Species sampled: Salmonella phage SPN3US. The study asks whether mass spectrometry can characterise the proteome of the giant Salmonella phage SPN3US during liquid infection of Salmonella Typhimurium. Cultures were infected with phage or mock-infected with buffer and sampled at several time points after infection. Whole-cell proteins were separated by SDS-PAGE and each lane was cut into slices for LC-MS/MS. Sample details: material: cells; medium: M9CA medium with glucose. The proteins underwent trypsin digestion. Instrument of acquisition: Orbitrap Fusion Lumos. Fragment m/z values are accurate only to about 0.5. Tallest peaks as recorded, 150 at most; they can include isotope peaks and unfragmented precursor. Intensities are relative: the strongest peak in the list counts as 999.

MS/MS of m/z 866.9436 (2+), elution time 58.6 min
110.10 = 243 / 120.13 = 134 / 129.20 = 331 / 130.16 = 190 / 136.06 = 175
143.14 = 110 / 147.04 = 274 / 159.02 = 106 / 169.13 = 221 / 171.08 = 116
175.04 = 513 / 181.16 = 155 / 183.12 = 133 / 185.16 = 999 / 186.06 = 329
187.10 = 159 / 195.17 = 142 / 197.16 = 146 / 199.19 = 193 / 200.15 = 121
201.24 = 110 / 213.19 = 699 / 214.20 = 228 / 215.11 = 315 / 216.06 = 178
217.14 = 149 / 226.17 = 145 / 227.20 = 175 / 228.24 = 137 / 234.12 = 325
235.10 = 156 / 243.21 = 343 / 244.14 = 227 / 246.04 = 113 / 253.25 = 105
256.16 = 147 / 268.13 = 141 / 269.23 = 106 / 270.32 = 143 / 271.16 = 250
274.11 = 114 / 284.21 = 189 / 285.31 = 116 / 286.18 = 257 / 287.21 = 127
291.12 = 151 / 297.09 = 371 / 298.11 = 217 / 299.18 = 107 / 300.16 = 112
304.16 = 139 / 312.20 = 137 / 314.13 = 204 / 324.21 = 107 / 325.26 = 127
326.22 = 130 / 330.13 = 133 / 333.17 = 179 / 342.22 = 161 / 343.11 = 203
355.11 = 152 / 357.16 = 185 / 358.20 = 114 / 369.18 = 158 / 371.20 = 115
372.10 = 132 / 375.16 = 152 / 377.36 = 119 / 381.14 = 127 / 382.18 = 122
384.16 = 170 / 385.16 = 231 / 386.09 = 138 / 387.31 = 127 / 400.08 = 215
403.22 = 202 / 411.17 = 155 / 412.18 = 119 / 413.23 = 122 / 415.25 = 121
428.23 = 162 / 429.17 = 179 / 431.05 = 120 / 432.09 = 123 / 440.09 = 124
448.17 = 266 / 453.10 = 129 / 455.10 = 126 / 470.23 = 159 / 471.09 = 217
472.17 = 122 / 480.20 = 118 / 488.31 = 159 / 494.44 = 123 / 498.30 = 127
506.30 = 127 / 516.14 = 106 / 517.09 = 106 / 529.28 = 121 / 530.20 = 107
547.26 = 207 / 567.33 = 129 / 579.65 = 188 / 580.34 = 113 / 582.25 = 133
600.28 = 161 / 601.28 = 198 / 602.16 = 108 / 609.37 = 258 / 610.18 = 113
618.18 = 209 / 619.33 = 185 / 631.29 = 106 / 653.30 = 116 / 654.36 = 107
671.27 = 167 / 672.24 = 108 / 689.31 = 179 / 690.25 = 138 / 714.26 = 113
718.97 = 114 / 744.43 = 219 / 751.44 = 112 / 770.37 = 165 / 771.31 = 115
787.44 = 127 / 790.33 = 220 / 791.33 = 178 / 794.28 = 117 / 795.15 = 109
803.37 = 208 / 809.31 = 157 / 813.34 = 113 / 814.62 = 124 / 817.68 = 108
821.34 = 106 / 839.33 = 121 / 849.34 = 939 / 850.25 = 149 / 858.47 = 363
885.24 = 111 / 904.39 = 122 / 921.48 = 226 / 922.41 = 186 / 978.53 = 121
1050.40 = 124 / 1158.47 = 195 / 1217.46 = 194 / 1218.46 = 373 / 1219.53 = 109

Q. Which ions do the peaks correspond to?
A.
129.20,y1-H2O
147.04,y1
185.16,a2
195.17,b2-H2O
213.19,b2
234.12,y2
314.13,a3
324.21,b3-H2O
333.17,y3
342.22,b3
411.17,b4-H2O
429.17,b4
448.17,y4
498.30,b5-H2O
516.14,b5
529.28,y5-H2O
547.26,y5
601.28,y6-NH3
689.31,y7
790.33,y8
921.48,y9

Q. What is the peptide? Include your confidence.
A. VLESSPAQMTAAVDVSK
Reliability: 99%